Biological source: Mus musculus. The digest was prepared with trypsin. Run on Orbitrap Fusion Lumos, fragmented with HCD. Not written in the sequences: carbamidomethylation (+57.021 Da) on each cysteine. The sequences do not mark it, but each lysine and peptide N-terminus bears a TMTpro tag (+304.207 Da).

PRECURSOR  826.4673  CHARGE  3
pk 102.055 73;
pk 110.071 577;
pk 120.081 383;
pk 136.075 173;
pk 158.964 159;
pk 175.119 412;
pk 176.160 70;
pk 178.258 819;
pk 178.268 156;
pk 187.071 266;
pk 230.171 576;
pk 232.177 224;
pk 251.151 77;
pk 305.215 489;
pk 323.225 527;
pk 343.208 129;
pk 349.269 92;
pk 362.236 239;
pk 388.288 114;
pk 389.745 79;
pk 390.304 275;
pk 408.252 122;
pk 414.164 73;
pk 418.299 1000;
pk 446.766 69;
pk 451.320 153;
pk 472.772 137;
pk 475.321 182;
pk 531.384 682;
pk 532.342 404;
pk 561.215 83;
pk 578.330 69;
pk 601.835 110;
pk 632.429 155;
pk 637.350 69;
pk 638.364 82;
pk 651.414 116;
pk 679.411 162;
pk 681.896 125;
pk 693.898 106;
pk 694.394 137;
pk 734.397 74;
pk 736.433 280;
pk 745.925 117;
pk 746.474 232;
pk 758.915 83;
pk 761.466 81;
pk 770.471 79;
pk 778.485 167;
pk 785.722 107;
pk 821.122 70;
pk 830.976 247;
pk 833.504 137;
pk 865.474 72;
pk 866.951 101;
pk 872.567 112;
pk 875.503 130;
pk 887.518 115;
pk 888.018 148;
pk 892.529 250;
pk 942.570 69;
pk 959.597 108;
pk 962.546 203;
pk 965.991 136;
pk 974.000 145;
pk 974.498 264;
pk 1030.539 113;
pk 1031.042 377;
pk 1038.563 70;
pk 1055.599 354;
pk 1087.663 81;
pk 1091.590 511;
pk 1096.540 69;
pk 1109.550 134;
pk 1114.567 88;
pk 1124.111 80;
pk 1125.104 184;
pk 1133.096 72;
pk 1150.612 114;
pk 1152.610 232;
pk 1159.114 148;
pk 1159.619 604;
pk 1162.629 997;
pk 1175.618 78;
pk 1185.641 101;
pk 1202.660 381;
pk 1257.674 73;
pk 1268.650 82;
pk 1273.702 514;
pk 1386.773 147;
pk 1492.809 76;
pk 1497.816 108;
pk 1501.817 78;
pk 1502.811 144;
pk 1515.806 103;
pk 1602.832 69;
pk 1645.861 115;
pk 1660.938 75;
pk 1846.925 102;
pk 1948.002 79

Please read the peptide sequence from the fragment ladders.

The precursor has m/z 826.4673 and charge 3+, which gives a neutral mass of 2476.380 Da.

From a start of water plus a proton (19.018), the y ions read from the C-terminal end:
y1 175.119: +156.101 = R
y? 778.485: +603.366 = a gap, left open
y? 892.529: +114.044 = N
y? 1055.599: +163.070 = Y
y? 1202.660: +147.061 = F
y? 1273.702: +71.042 = A
y? 1386.773: +113.071 = L/I
MH+ exceeds the last y ion by 1090.61, corresponding to a gap, left open

b series, N-terminal residue first, counted from a proton (1.007):
b1 418.299: +417.292 = L/I with the terminal +304.21
b2 531.384: +113.085 = L/I
b3 632.429: +101.045 = T
b4 746.474: +114.045 = N
b5 833.504: +87.030 = S
b6 962.546: +129.042 = E
b7 1091.590: +129.044 = E

The steps fix LLTNSEELAFYN<603.366>R, where a mass stands for residues that they leave open. Read L as L or I.

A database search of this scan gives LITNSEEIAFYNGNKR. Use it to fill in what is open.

Gap 603.366 -> GNK[TMTpro] (603.367)
The peptide's calculated mass is 2476.357 Da.

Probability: 90%
Fragment ions: 175.12 -> y_1; 778.49 -> y_4; 389.75 -> y_4²⁺; 892.53 -> y_5; 446.77 -> y_5²⁺; 1055.60 -> y_6; 1202.66 -> y_7; 601.84 -> y_7²⁺; 1273.70 -> y_8; 637.35 -> y_8²⁺; 1386.77 -> y_9; 693.90 -> y_9²⁺; 974.00 -> y_14²⁺; 1030.54 -> y_15²⁺; 418.30 -> b_1; 531.38 -> b_2; 632.43 -> b_3; 746.47 -> b_4; 833.50 -> b_5; 962.55 -> b_6; 1091.59 -> b_7; 761.47 -> y_4-NH3; 875.50 -> y_5-NH3; 1038.56 -> y_6-NH3; 1185.64 -> y_7-NH3; 1497.82 -> y_10-H2O; 390.30 -> a_1; 102.06 -> Imm-E; 120.08 -> Imm-F; 136.08 -> Imm-Y; 305.22 -> cleaved tag; 694.39 -> y_9²⁺ isotope; 974.50 -> y_14²⁺ isotope